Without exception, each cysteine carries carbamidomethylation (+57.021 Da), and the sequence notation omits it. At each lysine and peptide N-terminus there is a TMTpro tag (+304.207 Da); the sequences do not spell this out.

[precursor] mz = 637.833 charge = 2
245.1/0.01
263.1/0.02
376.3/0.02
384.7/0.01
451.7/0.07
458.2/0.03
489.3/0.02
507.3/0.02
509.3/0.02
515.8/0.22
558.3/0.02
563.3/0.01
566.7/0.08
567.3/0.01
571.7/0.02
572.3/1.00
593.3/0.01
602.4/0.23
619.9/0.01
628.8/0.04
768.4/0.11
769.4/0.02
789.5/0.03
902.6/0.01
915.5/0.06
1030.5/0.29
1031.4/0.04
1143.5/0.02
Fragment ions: 245.1 = y2, 376.3 = b1, 489.3 = y4-H2O, 507.3 = y4, 628.8 = prec-H2O 2+, 768.4 = b5, 769.4 = b5 iso1, 915.5 = b6, 1030.5 = b7, 1031.4 = b7 iso1, 1143.5 = b8
Best match: AGDGYFDLL (very high, 99%)
Chemical formula: C53[13C]7H88N10[15N]2O18
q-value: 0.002
Protein's organism: Streptomyces formicae
Order not fixed by the main ion series: G2-Y5

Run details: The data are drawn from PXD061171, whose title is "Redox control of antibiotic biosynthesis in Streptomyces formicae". The sample originates from Streptomyces formicae. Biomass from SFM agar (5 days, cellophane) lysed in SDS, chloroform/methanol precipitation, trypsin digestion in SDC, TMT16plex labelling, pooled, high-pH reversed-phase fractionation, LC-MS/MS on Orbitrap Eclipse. Recorded for this sample: material: whole-cell biomass; medium: SFM agar; time: 5 days growth. Proteins were cut into peptides with trypsin. Instrument: Orbitrap Eclipse; fragmentation: CID. Expect fragment mass errors of up to 0.5 m/z.